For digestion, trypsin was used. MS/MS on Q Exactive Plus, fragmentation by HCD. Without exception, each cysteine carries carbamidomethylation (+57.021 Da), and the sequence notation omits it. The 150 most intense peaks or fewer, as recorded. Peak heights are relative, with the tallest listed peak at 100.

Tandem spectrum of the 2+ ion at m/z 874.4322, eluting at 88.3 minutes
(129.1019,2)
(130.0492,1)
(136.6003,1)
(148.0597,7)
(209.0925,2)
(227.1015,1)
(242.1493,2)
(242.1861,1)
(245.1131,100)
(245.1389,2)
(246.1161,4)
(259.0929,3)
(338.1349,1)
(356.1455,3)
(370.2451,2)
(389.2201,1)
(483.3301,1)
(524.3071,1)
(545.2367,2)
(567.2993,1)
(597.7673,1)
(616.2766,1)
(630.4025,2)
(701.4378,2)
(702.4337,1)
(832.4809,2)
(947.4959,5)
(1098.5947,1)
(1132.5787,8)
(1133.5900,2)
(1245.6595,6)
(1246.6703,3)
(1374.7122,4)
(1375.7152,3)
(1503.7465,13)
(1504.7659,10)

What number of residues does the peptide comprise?
Its length is 15 residues.

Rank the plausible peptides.
  KIQIFAMDQGIEEPE: confident

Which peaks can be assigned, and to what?
130.0492 (y_1-H2O); 148.0597 (y_1); 227.1015 (y_2-H2O); 242.1493 (int IQ); 242.1861 (b_2); 245.1131 (y_2); 246.1161 (y_2 isotope); 259.0929 (int EE); 356.1455 (y_3-H2O); 370.2451 (b_3); 389.2201 (int QIF); 483.3301 (b_4); 616.2766 (y_5); 630.4025 (b_5); 701.4378 (b_6); 832.4809 (b_7); 947.4959 (b_8); 1132.5787 (b_10); 1133.5900 (b_10 isotope); 1245.6595 (b_11); 1246.6703 (b_11 isotope); 1374.7122 (b_12); 1375.7152 (b_12 isotope); 1503.7465 (b_13)

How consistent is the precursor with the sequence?
The m/z should be 874.4322 in theory, so the error is 0.0 ppm.